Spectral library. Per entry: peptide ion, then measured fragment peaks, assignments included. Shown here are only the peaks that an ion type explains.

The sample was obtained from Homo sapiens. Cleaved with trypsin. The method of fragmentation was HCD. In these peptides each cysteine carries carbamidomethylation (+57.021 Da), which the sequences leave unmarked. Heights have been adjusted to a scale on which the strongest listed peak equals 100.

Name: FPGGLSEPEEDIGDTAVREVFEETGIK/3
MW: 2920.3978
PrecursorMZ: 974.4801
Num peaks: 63
102.06 5 imm. E
120.08 50 imm. F
129.10 25 y1-H2O
130.09 22 y1-NH3
143.12 7 internal-GL-CO
147.11 39 y1
155.08 13 internal-PG
171.11 5 internal-GL
199.11 8 internal-EP-CO
201.12 10 y4-NH3(2+)
212.10 36 internal-PGG
217.08 5 internal-SE
217.13 27 a2
227.10 10 internal-EP
228.14 6 internal-GGL
229.12 4 internal-DI
245.13 17 b2
260.20 13 y2
277.12 4 internal-FE
302.15 8 b3
317.22 12 y3
325.19 31 internal-PGGL
331.18 8 a4
356.15 4 internal-EPE
359.17 15 b4
412.22 8 y7(2+)
418.27 25 y4
444.26 35 a5
471.17 11 internal-PEED
472.26 25 b5
541.27 19 internal-PGGLSE
547.31 11 y5
559.29 7 b6
660.34 9 a7
670.32 11 b7-H2O
676.35 4 y6
688.33 24 b7
739.90 27 y13(2+)
740.40 27 y13(2+) iso1
823.42 5 y7
825.93 6 y15(2+)
826.42 7 y15(2+) iso1
882.46 26 y16(2+)
925.46 44 y26(3+)
939.98 9 y17(2+)
968.48 10 prec-H2O(3+)
1004.50 6 y18(2+)
1069.02 4 y19(2+)
1108.55 5 y20-H2O(2+)
1109.04 6 y20-NH3(2+)
1117.55 100 y20(2+)
1158.49 8 b11
1173.06 7 y21-H2O(2+)
1182.08 12 y21(2+)
1225.59 36 y22(2+)
1226.09 59 y22(2+) iso1
1252.58 4 b23(2+)
1282.14 6 y23(2+)
1310.66 7 y24(2+)
1339.16 18 y25(2+)
1339.65 34 y25(2+) iso1
1388.18 4 b26(2+)
1478.79 6 y13
Match confidence: 0.99

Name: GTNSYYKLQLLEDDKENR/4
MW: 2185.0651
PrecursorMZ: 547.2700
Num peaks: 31
101.07 11 imm. Q
102.06 20 imm. E
112.09 6 imm. R-NH3
131.08 41 a2
136.08 100 imm. Y
141.07 19 b2-H2O
158.09 6 y1-NH3
159.08 27 b2
175.12 41 y1
255.11 6 b3-H2O
265.14 6 y4-NH3(2+)
273.65 8 y4(2+)
289.16 29 y2
331.17 20 y5(2+)
355.23 9 internal-LQL
388.68 9 y6(2+)
418.20 31 y3
444.20 11 y7-H2O(2+)
453.20 9 y7(2+)
509.74 13 y8(2+)
566.28 10 y9(2+)
621.31 7 y10-H2O(2+)
621.81 16 y10-NH3(2+)
630.32 6 y10(2+)
661.32 26 y5
686.86 12 y11(2+)
750.90 10 y12(2+)
776.35 25 y6
832.43 5 y13(2+)
1018.48 30 y8
1131.55 13 y9
Match confidence: 0.90

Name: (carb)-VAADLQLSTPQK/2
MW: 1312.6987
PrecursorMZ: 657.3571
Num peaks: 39
101.07 12 imm. Q
115.09 72 a1
129.10 14 y1-H2O
130.09 9 y1-NH3
143.08 95 b1
147.11 17 y1
201.12 5 internal-LS
214.12 100 b2
226.12 19 internal-PQ
242.15 14 internal-LQ
257.16 6 a3
258.11 42 internal-AAD
275.17 5 y2
285.16 28 b3
300.16 5 internal-ADL
302.17 6 internal-LST
354.21 5 y3-H2O
357.18 21 internal-DLQ
371.19 13 internal-AADL
372.22 99 y3
400.18 75 b4
428.21 5 internal-ADLQ
455.26 7 y4-H2O
470.26 5 internal-DLQL
473.27 73 y4
513.27 30 b5
542.29 3 y5-H2O
560.30 47 y5
641.32 10 b6
673.39 53 y6
754.41 20 b7
783.43 6 y7-H2O
784.42 20 y7-NH3
801.45 43 y7
914.53 30 y8
1012.53 2 y9-NH3
1029.56 45 y9
1100.60 25 y10
1171.63 38 y11
Match confidence: 0.99

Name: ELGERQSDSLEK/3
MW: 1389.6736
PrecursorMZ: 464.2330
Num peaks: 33
101.07 4 imm. Q
102.06 26 a1
129.10 36 y1-H2O
130.09 35 y1-NH3
147.11 74 y1
159.08 4 internal-GE-CO
169.06 19 internal-GE-H2O
173.13 5 internal-SL-CO
175.07 5 internal-SD-CO
187.07 12 internal-GE
201.12 7 internal-SL
203.07 5 internal-SD
215.14 26 a2
225.12 26 b2-H2O
243.13 4 b2
258.15 22 y2-H2O
276.16 20 y2
343.17 6 internal-GER
389.24 5 y3
473.24 6 y8-NH3(2+)
476.27 24 y4
481.75 18 y8(2+)
537.76 6 y9-NH3(2+)
546.27 6 y9(2+)
565.78 18 y10-H2O(2+)
566.27 37 y10-NH3(2+)
567.29 8 b5-H2O
574.78 100 y10(2+)
591.30 11 y5
631.32 8 y11(2+)
678.33 8 y6
695.35 5 b6-H2O
1002.44 9 b9
Match confidence: 0.99